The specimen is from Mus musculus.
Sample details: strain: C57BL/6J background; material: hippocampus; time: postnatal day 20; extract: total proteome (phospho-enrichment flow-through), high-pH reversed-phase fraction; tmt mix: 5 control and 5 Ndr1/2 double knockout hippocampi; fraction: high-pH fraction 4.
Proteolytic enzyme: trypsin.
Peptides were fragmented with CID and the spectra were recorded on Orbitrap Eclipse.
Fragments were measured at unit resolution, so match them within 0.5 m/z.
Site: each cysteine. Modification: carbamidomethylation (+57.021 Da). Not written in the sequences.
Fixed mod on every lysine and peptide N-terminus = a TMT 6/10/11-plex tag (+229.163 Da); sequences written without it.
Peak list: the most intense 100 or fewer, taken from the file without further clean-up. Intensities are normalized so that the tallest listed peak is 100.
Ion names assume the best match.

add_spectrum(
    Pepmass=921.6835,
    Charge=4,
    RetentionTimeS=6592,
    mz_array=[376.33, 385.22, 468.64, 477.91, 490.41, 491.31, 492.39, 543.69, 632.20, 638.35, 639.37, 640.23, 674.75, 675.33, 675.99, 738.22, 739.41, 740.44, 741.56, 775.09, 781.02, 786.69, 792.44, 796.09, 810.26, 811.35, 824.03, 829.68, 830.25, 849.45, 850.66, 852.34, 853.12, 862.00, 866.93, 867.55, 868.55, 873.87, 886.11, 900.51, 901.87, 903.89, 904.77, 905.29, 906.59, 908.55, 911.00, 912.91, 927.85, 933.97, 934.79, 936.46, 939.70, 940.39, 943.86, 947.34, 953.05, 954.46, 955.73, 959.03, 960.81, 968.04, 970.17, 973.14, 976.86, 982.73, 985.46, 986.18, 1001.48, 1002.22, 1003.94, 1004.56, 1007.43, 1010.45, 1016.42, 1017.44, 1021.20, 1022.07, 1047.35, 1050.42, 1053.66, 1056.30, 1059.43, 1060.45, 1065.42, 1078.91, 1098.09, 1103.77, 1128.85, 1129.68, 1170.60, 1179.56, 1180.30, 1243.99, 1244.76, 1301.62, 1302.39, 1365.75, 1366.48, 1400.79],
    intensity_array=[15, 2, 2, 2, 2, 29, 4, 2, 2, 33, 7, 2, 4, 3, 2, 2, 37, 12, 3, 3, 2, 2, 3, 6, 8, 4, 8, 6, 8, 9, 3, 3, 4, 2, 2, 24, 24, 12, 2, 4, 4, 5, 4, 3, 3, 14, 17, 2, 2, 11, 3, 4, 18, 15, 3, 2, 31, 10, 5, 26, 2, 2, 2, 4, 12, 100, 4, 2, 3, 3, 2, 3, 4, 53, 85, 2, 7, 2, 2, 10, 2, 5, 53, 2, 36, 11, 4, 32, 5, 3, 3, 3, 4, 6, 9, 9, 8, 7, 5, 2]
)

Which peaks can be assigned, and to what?
y1 +K (376.33); y2 +D (491.31); y3 +F (638.35); y4 +T (739.41); y6 +GA (867.55); y7 +S (954.46); b5^2+ (385.22); b6 +M (900.51); b14^2+ (985.46); b16^2+ +AD (1078.91); b20^2+ (1301.62); b21^2+ +Q (1365.75); b21^3+ (911.00); b23^3+ +SG (959.03); b24^3+ +A (982.73); b25^3+ +T (1016.42); b26^3+ +F (1065.42); b27^3+ +D (1103.77); y5-H2O (792.44); y7-H2O (936.46); y2 iso1 (492.39); y3 iso1 (639.37); y4 iso1 (740.44)

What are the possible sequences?
MTVAHMWFDNQIHEADTTEDQSGATFDK, probability 0.99

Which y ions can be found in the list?
y1, y2, y3, y4, y6 and y7.